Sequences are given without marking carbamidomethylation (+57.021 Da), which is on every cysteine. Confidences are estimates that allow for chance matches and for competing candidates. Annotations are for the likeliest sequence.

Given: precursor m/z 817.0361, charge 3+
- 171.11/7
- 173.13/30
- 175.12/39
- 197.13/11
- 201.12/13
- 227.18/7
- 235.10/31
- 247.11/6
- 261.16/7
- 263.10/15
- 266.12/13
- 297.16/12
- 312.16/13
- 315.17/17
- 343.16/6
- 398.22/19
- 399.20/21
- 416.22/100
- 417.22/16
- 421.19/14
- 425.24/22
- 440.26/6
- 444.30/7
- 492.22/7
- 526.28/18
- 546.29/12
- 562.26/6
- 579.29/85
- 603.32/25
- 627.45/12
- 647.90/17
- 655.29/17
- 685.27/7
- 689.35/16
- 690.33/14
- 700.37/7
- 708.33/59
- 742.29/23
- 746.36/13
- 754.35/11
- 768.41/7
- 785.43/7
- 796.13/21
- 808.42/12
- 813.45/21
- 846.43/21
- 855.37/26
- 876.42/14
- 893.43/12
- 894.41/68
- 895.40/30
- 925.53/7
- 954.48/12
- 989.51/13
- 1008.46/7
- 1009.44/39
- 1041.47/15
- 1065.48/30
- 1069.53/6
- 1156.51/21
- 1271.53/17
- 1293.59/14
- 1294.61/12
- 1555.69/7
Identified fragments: 175.12 = y1; 416.22 = y4; 579.29 = y5; 708.33 = y6; 894.41 = y7; 1009.44 = y8; 1156.51 = y9; 1271.53 = y10; 261.16 = b2; 398.22 = b3; 526.28 = b4; 689.35 = b5; 746.36 = b6; 893.43 = b7; 1008.46 = b8; 1065.48 = b9; 1293.59 = b11; 1555.69 = b13; 399.20 = y4-NH3; 562.26 = y5-NH3; 690.33 = y6-H2O; 171.11 = internal GL; 263.10 = internal FD; 266.12 = internal HQ
Suggested sequence: FLHQYGFDGLDFDWEYPGSR
Match confidence: secure
Runners-up: none
Modifications: none
Molecular formula: C116H149N27O33
Calculated monoisotopic mass: 2448.0811 Da
Bond coverage: 16 of 19
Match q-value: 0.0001

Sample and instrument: Proteins were proteolysed with trypsin.